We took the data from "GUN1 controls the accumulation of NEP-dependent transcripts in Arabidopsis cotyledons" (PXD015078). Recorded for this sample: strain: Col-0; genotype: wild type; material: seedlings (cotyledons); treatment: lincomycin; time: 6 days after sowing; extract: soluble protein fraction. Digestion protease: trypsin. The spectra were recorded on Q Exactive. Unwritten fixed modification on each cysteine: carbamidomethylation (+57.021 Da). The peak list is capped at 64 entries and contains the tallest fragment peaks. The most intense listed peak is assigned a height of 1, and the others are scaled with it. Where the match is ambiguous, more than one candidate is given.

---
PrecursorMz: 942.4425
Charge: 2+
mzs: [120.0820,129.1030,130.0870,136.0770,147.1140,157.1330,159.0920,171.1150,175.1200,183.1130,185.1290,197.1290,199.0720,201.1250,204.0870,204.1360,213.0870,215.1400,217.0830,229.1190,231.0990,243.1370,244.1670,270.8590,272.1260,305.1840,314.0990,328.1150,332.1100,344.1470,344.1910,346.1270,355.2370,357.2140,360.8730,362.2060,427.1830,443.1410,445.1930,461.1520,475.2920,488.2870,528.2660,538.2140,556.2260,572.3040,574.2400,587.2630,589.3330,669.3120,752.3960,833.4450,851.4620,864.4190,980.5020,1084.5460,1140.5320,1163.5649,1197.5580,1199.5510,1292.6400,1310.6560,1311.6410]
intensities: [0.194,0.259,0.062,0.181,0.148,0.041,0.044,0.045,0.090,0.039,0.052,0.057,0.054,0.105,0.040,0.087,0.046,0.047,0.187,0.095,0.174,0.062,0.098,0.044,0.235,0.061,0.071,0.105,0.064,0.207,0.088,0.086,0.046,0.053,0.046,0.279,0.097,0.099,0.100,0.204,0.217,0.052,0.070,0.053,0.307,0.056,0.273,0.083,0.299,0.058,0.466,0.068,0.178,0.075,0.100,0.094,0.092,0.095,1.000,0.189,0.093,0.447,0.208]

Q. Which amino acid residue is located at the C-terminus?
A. That is lysine (K).

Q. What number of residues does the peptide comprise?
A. Its length is 17 residues.

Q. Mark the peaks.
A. y11 at 1197.5580, y7 at 752.3960, y12 at 1310.6560, b5-H2O at 556.2260, y6 at 589.3330, y4 at 362.2060, b5 at 574.2400, y1-H2O at 129.1030, y5 at 475.2920, b3 at 344.1470, int(DDTE) at 461.1520, int(DT) at 217.0830, Imm-Y at 136.0770, y8 at 851.4620, int(TE) at 231.0990, y1 at 147.1140, int(DTE-H2O) at 328.1150, a2 at 201.1250, b4 at 445.1930, y9 at 980.5020, b4-H2O at 427.1830, b2 at 229.1190, y12-H2O at 1292.6400, y10 at 1140.5320, y4-H2O at 344.1910, y2 at 204.1360, int(DTE) at 346.1270, int(DDT-H2O) at 314.0990, y8-H2O at 833.4450, int(DDT) at 332.1100, int(EI) at 243.1370, y1-NH3 at 130.0870, y3 at 305.1840, b6-H2O at 669.3120, y6-NH3 at 572.3040, int(DT-H2O) at 199.0720, int(EI-CO) at 215.1400, int(TE-H2O) at 213.0870, int(IG) at 171.1150

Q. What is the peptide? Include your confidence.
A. {"LDDTEIGCEVYNLGTGK": "99%"}

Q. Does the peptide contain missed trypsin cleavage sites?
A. None.